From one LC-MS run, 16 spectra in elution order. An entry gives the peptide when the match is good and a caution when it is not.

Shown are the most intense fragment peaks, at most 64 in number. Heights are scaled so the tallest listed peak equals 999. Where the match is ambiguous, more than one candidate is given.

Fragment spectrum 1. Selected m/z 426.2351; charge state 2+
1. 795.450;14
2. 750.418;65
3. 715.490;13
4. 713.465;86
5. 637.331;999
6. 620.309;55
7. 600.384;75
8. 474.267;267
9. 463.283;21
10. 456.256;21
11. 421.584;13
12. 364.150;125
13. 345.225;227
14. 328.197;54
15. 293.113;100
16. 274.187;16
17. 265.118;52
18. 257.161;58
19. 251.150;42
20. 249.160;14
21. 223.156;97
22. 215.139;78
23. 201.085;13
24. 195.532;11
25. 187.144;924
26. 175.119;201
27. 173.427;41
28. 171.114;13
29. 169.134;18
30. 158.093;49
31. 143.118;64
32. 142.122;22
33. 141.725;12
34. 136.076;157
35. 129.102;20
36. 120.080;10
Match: TLYEAVR
Estimated confidence: 99%
Peak identities: 136.076 [immonium Y], 143.118 [internal-AV-28], 158.093 [y1-17], 171.114 [internal-AV], 175.119 [y1], 187.144 [a2], 201.085 [internal-EA], 215.139 [b2], 257.161 [y2-17], 265.118 [internal-YE-28], 274.187 [y2], 293.113 [internal-YE], 328.197 [y3-17], 345.225 [y3], 364.150 [internal-YEA], 456.256 [y4-18], 474.267 [y4], 620.309 [y5-17], 637.331 [y5], 750.418 [y6]

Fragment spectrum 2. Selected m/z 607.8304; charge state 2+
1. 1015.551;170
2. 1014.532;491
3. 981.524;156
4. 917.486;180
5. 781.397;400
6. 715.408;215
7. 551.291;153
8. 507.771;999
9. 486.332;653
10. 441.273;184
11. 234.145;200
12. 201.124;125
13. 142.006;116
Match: LSPW(+15.99)IRPDSK
Estimated confidence: 70%
Peak identities: 201.124 [b2], 234.145 [y2], 507.771 [y8(2+)], 551.291 [y9(2+)], 715.408 [y6], 781.397 [internal-PW(+15.99)IRPD], 917.486 [y7], 981.524 [b8], 1014.532 [y8]

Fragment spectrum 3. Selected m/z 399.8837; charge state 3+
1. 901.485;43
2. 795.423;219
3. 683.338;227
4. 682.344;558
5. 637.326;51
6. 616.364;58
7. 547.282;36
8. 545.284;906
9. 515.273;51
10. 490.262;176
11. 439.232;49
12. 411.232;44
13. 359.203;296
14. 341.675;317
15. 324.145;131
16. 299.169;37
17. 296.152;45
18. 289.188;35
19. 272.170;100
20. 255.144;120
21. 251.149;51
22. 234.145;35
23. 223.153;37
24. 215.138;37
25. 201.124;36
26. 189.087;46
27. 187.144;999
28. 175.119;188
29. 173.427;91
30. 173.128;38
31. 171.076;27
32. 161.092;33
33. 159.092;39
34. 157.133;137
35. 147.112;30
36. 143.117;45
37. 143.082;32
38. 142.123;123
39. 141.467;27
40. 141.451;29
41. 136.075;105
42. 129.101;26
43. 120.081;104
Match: TISTLHWSPR
Estimated confidence: 99%
Peak identities: 159.092 [immonium W], 161.092 [internal-ST-28], 171.076 [internal-ST-18], 173.128 [internal-IS-28], 175.119 [y1], 187.144 [a2], 189.087 [internal-ST], 201.124 [internal-IS], 215.138 [b2], 223.153 [internal-LH-28], 251.149 [internal-LH], 255.144 [y2-17], 272.170 [y2], 296.152 [internal-HW-28], 324.145 [internal-HW], 341.675 [y5(2+)], 359.203 [y3], 439.232 [internal-STLH], 545.284 [y4], 682.344 [y5], 795.423 [y6]

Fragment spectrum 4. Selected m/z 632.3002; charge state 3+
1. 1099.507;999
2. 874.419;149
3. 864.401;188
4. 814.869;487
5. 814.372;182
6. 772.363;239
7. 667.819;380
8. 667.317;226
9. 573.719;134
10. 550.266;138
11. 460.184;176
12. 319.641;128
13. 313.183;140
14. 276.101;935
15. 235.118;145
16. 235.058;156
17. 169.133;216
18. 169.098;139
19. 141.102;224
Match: APVYMPHPETPSKPSPC(+57.02)
Estimated confidence: 90%
Peak identities: 141.102 [a2], 169.098 [b2], 235.118 [internal-PH], 276.101 [y2], 460.184 [y4], 550.266 [y10(2+)], 667.317 [y12(2+)], 772.363 [y7], 814.372 [y14(2+)], 1099.507 [y10]

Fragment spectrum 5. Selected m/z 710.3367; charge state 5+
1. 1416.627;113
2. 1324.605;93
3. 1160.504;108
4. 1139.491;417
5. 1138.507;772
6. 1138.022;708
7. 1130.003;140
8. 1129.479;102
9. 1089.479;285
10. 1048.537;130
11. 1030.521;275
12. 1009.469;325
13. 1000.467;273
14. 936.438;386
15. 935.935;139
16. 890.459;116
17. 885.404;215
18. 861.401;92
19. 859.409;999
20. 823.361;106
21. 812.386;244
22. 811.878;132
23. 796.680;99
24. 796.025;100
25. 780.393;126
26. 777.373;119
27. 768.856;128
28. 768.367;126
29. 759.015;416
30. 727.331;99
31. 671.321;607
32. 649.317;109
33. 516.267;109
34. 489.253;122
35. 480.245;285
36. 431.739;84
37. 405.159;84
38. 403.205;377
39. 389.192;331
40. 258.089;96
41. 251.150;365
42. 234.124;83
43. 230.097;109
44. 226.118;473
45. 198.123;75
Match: LHNFHQLSAPQPC(+57.02)FTFSH(+57.02)PNRDPMIDNNR
Estimated confidence: 75%
Peak identities: 198.123 [internal-PQ-28], 226.118 [internal-PQ], 230.097 [internal-PC(+57.02)-28], 251.150 [b2], 258.089 [internal-PC(+57.02)], 389.192 [b6(2+)], 403.205 [y3], 405.159 [internal-PC(+57.02)F], 480.245 [b8-18(2+)], 489.253 [b8(2+)], 649.317 [b5], 671.321 [y11(2+)], 759.015 [y18(3+)], 768.367 [y12(2+)], 777.373 [b6], 811.878 [y13(2+)], 812.386 [y13(2+) isotope], 859.409 [y7], 885.404 [y14(2+)], 890.459 [b7], 935.935 [y15(2+)], 1000.467 [y16-18(2+)], 1009.469 [y16(2+)], 1030.521 [b9-18], 1048.537 [b9], 1089.479 [y17(2+)], 1129.479 [y18-17(2+)], 1138.022 [y18(2+)], 1324.605 [y11-17]

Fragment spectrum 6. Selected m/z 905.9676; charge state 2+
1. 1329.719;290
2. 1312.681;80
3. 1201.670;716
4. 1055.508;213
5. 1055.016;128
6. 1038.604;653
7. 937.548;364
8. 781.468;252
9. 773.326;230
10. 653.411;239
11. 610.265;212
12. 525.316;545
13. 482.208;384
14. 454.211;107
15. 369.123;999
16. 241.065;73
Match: C(+39.99)PQLQYTGVQKPGPVR
Estimated confidence: 75%
Peak identities: 241.065 [b2], 369.123 [b3], 454.211 [a4], 482.208 [b4], 525.316 [y5], 610.265 [b5], 653.411 [y6], 773.326 [b6], 781.468 [y7], 937.548 [y9], 1038.604 [y10], 1201.670 [y11], 1329.719 [y12]

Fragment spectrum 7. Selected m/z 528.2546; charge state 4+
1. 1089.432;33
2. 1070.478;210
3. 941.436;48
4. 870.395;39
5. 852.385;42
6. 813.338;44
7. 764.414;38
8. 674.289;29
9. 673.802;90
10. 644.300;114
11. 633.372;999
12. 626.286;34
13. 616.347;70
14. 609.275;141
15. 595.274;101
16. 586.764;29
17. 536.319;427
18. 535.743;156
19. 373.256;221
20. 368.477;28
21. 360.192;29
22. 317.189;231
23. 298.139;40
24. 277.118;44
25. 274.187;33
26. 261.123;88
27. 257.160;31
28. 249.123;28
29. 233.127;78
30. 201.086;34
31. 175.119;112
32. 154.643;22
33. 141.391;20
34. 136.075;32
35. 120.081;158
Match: EKDRDPEAQ(+0.98)FEMPYVVR
Estimated confidence: 99%
Peak identities: 120.081 [immonium F], 136.075 [immonium Y], 175.119 [y1], 201.086 [internal-EA], 233.127 [internal-PY-28], 249.123 [internal-Q(+0.98)F-28], 257.160 [y2-17], 261.123 [internal-PY], 274.187 [y2], 277.118 [internal-Q(+0.98)F], 298.139 [internal-PEA], 317.189 [y5(2+)], 360.192 [internal-PYV], 373.256 [y3], 535.743 [b9(2+)], 536.319 [y4], 609.275 [b10(2+)], 616.347 [y5-17], 626.286 [b5-18], 633.372 [y5], 644.300 [b5], 673.802 [b11(2+)], 764.414 [y6], 852.385 [b7-18], 870.395 [b7], 941.436 [b8], 1070.478 [b9]

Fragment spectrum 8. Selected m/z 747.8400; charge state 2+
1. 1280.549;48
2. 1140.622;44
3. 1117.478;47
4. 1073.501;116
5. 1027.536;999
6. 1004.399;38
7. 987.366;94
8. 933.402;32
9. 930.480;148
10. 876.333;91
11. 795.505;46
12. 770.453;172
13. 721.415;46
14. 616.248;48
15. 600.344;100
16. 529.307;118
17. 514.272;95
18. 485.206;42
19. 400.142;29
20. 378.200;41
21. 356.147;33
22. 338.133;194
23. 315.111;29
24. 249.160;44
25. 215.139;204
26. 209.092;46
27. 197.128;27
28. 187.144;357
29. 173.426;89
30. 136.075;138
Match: TIYLQEMMHSNQ
Estimated confidence: 99%
Peak identities: 136.075 [immonium Y], 187.144 [a2], 197.128 [b2-18], 215.139 [b2], 378.200 [b3], 485.206 [y4], 616.248 [y5], 876.333 [y7], 987.366 [y8-17], 1004.399 [y8], 1117.478 [y9], 1280.549 [y10]

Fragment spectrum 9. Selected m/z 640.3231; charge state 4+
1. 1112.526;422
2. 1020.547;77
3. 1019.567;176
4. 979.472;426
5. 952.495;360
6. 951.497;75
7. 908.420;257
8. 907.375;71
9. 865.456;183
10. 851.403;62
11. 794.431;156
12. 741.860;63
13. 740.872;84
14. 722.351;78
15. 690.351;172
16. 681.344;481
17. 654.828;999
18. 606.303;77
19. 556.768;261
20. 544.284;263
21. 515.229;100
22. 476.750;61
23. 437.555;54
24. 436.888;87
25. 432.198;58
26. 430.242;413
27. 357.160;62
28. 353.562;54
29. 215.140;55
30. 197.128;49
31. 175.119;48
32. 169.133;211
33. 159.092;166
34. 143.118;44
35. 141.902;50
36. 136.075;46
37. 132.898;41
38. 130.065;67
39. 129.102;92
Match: KVW(+15.99)YEWAVTAPVC(+57.02)SAIHNPTGR
Estimated confidence: 65%
Next best: KVWYEW(+15.99)AVTAPVC(+57.02)SAIHNPTGR (5%)
Localization is not certain.
Peak identities, assuming the first: 136.075 [immonium Y], 159.092 [immonium W], 169.133 [internal-PV-28], 175.119 [y1], 197.128 [internal-PV], 357.160 [internal-PVC(+57.02)], 430.242 [b3], 436.888 [y12(3+)], 476.750 [y9(2+)], 515.229 [internal-PVC(+57.02)SA], 544.284 [y5], 556.768 [y10(2+)], 606.303 [y11(2+)], 654.828 [y12(2+)], 681.344 [y6], 690.351 [y13(2+)], 722.351 [b5], 740.872 [y14(2+)], 794.431 [y7], 865.456 [y8], 908.420 [b6], 952.495 [y9], 979.472 [b7], 1112.526 [y10]

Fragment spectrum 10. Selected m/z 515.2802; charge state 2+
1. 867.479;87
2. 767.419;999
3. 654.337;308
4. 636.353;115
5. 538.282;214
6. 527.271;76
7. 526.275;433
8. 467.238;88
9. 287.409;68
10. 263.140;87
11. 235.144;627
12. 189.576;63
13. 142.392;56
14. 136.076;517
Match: YVLQGFFR
Estimated confidence: 80%
Peak identities: 136.076 [immonium Y], 235.144 [a2], 263.140 [b2], 526.275 [y4], 654.337 [y5], 767.419 [y6]

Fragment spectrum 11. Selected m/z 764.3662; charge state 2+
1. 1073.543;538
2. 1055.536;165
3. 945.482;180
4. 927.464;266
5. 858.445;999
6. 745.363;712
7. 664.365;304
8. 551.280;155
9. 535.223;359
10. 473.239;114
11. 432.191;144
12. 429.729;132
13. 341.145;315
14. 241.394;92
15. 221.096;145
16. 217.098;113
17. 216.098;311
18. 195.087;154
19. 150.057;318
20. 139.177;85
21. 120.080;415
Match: GHPQDPLLSQFSAM
Estimated confidence: 99%
Peak identities: 120.080 [immonium F], 150.057 [y1], 195.087 [b2], 216.098 [internal-SQ], 221.096 [y2], 341.145 [internal-PQD], 429.729 [b8(2+)], 473.239 [b9(2+)], 535.223 [b5], 551.280 [internal-PQDPL], 664.365 [internal-PQDPLL], 745.363 [b7], 858.445 [b8], 927.464 [b9-18], 945.482 [b9], 1055.536 [b10-18], 1073.543 [b10]

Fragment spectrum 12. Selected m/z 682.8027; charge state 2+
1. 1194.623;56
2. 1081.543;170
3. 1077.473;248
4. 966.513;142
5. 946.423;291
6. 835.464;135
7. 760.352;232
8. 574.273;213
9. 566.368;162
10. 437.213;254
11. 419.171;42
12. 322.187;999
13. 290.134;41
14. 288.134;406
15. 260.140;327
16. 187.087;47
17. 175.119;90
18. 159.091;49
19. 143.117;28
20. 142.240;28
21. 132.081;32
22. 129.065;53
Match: TWMWWHN(+0.98)FR
Estimated confidence: 99%
Peak identities: 159.091 [immonium W], 175.119 [y1], 260.140 [a2], 288.134 [b2], 322.187 [y2], 419.171 [b3], 437.213 [y3], 574.273 [y4], 760.352 [y5], 946.423 [y6], 1077.473 [y7]

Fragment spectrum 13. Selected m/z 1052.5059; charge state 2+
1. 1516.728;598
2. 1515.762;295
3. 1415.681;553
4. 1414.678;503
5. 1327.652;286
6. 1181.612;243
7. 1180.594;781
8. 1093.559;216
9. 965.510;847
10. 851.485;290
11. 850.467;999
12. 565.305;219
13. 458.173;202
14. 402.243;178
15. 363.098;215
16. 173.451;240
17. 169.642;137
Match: LC(+57.02)DSLTSFSQN(+0.98)ATLYLNR
Estimated confidence: 98%
Peak identities: 402.243 [y3], 458.173 [b4-18], 565.305 [y4], 850.467 [y7], 965.510 [y8], 1093.559 [y9], 1180.594 [y10], 1327.652 [y11], 1414.678 [y12], 1415.681 [y12 isotope], 1515.762 [y13]

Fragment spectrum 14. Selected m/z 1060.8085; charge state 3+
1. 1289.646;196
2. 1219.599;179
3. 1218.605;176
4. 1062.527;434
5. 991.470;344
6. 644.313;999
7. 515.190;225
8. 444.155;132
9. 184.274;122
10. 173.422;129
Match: DPC(+57.02)AAPNEGFC(+57.02)SAGVQTEAGVADLTW(+15.99)VGER
Estimated confidence: 35%
Peak identities: 444.155 [b4], 515.190 [b5], 644.313 [y5-18], 991.470 [y8], 1062.527 [y9], 1218.605 [y11], 1219.599 [y11 isotope], 1289.646 [y12]

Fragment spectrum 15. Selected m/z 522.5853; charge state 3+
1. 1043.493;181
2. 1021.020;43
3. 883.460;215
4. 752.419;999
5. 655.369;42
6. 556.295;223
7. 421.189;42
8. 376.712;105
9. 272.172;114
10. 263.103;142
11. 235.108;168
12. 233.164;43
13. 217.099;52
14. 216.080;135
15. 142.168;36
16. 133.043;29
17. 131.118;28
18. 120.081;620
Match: FDFLC(+57.02)MPVFHPR
Estimated confidence: 99%
Peak identities: 120.081 [immonium F], 133.043 [immonium C(cam)], 235.108 [a2], 263.103 [b2], 272.172 [y2], 376.712 [y6(2+)], 421.189 [internal-FLC(+57.02)], 556.295 [y4], 655.369 [y5], 752.419 [y6], 883.460 [y7], 1043.493 [y8]

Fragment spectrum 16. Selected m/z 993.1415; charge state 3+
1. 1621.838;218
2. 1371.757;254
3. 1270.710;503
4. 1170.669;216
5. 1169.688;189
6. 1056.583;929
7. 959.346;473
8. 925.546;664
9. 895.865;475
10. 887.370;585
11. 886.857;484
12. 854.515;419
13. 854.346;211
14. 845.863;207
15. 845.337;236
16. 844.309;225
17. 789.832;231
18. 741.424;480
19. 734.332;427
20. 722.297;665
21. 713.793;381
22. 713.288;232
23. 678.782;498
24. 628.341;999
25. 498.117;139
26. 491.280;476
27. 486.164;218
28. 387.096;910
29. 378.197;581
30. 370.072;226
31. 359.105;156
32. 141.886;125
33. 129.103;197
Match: C(+57.02)N(-17.03)EVKDDDLFHSYTTIMALIHLGSSK
Estimated confidence: 75%
Peak identities: 129.103 [y1-18], 359.105 [a3], 370.072 [b3-17], 378.197 [y4], 387.096 [b3], 486.164 [b4], 491.280 [y5], 628.341 [y6], 678.782 [b11(2+)], 713.288 [b12-18(2+)], 713.793 [b12-17(2+)], 722.297 [b12(2+)], 741.424 [y7], 844.309 [b7], 845.337 [b14-18(2+)], 854.346 [b14(2+)], 854.515 [y8], 895.865 [b15-18(2+)], 925.546 [y9], 959.346 [b8], 1056.583 [y10], 1169.688 [y11], 1270.710 [y12], 1371.757 [y13], 1621.838 [y15]

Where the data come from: The sample was obtained from Homo sapiens. The study asks how Sestrin2 activates AKT in liver cells and whether it acts through GATOR2 and mTORC2. HepG2 cells were transduced with adenovirus expressing GFP (control) or Flag-Sestrin2, and Flag immunoprecipitates were analysed by LC-MS/MS to identify Sestrin2 interaction partners. The sample: strain: HepG2; material: cell lysate; extract: anti-Flag pull-down; time: 24 h after adenovirus. Cleavage enzyme: trypsin. Note that the data were acquired on Orbitrap Fusion with HCD fragmentation.